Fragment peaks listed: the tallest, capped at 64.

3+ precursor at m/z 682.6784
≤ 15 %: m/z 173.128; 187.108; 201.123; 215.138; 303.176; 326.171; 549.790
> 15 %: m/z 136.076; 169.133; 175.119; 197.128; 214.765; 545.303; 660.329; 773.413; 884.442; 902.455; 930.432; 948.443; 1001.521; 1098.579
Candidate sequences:
* LRM[Oxidation]ELDSSPVEIDELQR 0.99
PTMs: oxidation on M3
Error: +1.7 ppm
Measured neutral mass: 2045.013 Da
Stretches of unproven order: L1-S8, E14-L15
Fragment matches:
ion	m/z
PV-CO internal	169.13
y1	175.12
PV internal	197.13
y2	303.18
PVE internal	326.17
y4	545.30
y9^2	549.79
y5	660.33
y6	773.41
y7-H2O	884.44
y7	902.46
b8-H2O	930.43
b8	948.44
y8	1001.52
y9	1098.58

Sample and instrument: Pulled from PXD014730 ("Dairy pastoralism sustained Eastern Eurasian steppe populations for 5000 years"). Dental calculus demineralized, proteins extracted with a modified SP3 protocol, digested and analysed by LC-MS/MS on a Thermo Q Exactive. Digestion: trypsin. Instrument of acquisition: Q Exactive.